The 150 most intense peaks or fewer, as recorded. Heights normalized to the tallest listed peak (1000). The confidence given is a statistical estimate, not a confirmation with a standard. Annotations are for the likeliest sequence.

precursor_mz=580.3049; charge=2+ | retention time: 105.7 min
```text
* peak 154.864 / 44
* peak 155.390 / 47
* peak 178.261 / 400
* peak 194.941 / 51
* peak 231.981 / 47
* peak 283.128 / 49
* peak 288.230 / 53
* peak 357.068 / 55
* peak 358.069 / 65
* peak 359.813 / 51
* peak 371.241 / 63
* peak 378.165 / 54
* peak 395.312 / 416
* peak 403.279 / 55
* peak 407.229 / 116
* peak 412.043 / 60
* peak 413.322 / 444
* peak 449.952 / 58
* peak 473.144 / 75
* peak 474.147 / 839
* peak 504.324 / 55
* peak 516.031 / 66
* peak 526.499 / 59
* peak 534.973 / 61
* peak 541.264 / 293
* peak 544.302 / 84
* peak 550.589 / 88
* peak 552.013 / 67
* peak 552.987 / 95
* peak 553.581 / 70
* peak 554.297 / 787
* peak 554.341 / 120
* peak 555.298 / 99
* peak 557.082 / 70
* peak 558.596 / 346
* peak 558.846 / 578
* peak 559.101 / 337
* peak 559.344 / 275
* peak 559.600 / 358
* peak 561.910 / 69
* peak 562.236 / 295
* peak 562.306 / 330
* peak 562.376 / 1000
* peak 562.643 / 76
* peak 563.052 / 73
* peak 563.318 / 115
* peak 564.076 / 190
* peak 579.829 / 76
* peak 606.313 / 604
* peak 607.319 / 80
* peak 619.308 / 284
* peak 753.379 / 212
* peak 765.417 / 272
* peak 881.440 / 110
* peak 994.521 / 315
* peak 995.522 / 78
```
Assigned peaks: 407.229 [y3 +QIF], 554.297 [y4 +F], 606.313 [b5], 753.379 [b6 +F], 881.440 [b7 +Q], 994.521 [b8 +I], 555.298 [y4 isotope], 607.319 [b5 isotope], 995.522 [b8 isotope]
Possible sequences:
1) LYDTIFQIF	firm
Mods: none; Theoretical neutral mass: 1158.5961 Da; Precursor error: -0.7 ppm; Explained intensity: 22%; Bond coverage: 4 of 8; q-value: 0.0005; Precursor neutral mass: 1158.595 Da; Order taken from the database: L1-I5

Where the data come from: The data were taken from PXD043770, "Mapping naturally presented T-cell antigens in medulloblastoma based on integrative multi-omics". Species sampled: Homo sapiens. The sample: material: brain tumor tissue; clinical group: medulloblastoma; extract: HLA class I immunoprecipitation (W6/32). Measurement was carried out with no protease digestion. Peptides were fragmented with CID and the spectra were recorded on Orbitrap Fusion Lumos.